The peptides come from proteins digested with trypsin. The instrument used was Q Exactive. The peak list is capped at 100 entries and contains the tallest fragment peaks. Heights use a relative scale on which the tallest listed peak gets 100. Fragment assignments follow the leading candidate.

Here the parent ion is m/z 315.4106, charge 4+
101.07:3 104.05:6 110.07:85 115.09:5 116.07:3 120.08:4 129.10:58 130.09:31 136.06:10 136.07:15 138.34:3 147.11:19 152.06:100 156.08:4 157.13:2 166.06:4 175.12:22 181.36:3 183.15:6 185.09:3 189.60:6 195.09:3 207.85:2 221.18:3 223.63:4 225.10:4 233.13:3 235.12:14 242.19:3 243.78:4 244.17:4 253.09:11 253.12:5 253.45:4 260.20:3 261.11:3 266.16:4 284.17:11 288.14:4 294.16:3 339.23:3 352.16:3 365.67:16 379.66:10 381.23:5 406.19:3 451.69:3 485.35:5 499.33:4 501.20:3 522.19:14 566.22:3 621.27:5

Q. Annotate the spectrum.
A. 101.07 -> imm Q; 110.07 -> imm H; 129.10 -> y1-H2O; 130.09 -> y1-NH3; 147.11 -> y1; 242.19 -> y2-H2O; 253.45 -> b7^3; 260.20 -> y2; 294.16 -> int. VHG; 352.16 -> int. HDV; 379.66 -> b7^2; 451.69 -> b9^2; 522.19 -> b5; 621.27 -> b6

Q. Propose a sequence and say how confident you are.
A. [Gln->pyro-Glu]-QGTHDVHGSPLK
Certainty: highly likely